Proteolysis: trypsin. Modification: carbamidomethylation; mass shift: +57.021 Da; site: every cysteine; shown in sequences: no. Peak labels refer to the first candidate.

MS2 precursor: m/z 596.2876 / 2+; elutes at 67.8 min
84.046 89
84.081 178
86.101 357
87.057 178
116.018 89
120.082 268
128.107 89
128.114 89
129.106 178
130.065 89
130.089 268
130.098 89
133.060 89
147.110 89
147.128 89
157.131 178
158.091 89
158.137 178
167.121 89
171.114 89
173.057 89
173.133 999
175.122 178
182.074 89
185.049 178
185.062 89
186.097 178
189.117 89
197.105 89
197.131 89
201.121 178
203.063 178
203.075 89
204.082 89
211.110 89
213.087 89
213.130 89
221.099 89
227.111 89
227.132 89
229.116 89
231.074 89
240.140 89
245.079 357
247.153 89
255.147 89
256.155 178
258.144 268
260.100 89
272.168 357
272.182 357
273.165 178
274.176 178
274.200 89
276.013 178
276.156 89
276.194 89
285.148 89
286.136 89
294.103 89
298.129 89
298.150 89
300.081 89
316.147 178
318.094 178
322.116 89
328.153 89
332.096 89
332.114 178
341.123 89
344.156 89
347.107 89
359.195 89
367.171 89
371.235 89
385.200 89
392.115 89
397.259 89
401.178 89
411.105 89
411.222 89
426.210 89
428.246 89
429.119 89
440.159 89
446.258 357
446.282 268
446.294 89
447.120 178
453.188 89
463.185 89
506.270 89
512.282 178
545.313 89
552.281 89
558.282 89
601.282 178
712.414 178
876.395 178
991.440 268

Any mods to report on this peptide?
No, none.

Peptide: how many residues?
Residue count: 11.

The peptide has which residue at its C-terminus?
Lysine (K)

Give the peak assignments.
84.05 [E-H2O immonium], 84.08 [K-NH3 immonium], 130.09 [y1-NH3], 147.11 [y1], 173.13 [a2], 201.12 [b2], 258.14 [y2-H2O], 273.17 [y5++], 276.16 [y2], 286.14 [int EVG], 298.13 [b3-H2O], 300.08 [int DSD-H2O], 316.15 [b3], 318.09 [int DSD], 371.24 [y3-H2O], 428.25 [y4-H2O], 446.26 [y4], 545.31 [y5], 876.40 [y8], 991.44 [y9]

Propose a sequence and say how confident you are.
{"SLDSDEVGLEK": "99%"}

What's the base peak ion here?
The signal at m/z 173.133 corresponds to a2, namely the first 2 residues (SL), charge 1+, minus CO.

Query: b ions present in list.
b2 and b3.

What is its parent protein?
Copper-transporting ATPase (HG562_07460, A0AAE7P5E4, Helicobacter pylori), residues 550 to 560.